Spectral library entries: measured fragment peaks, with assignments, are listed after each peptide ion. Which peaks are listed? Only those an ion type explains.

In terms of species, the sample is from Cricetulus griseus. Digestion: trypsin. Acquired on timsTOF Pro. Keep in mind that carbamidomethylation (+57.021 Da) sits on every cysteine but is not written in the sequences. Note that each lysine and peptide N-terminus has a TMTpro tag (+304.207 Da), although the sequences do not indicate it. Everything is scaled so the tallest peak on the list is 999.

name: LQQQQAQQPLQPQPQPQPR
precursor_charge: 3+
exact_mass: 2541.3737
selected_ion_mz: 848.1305
mz_array: [101.072, 226.118, 339.205, 418.296, 497.281, 546.358, 674.415, 722.392, 802.473, 930.530, 947.502, 1001.571, 1075.561, 1129.627, 1240.663, 1257.688, 1285.708, 1354.743]
intensity_array: [83, 92, 62, 50, 124, 260, 222, 275, 298, 385, 999, 355, 52, 153, 50, 273, 241, 54]
assignment: ["Imm-Q", "internal QP", "internal QPL", "b(1)", "y(4)", "b(2)", "b(3)", "y(6)", "b(4)", "b(5)", "y(8)", "b(6)", "y(9)", "b(7)", "b(8)-NH3", "b(8)", "y(11)", "b(9)"]
How sure: 0.99

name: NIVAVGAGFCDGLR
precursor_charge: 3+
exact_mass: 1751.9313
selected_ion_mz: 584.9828
mz_array: [120.082, 345.223, 419.258, 504.343, 532.338, 603.262, 620.279, 631.404, 702.446, 824.370, 895.407, 952.430]
intensity_array: [999, 283, 589, 150, 706, 61, 209, 383, 368, 247, 79, 207]
assignment: ["Imm-F", "y(3)", "b(1)", "a(2)", "b(2)", "y(5)-NH3", "y(5)", "b(3)", "b(4)", "y(7)", "y(8)", "y(9)"]
How sure: 0.99

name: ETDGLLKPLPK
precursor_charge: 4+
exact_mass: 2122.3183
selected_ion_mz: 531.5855
mz_array: [434.259, 451.320, 517.304, 548.371, 650.329, 661.456, 707.350, 792.441, 820.443]
intensity_array: [119, 214, 51, 663, 314, 76, 999, 297, 326]
assignment: ["b(1)", "y(1)", "b(2)-H2O", "y(2)", "b(3)", "y(3)", "b(4)", "a(5)", "b(5)"]
How sure: 0.99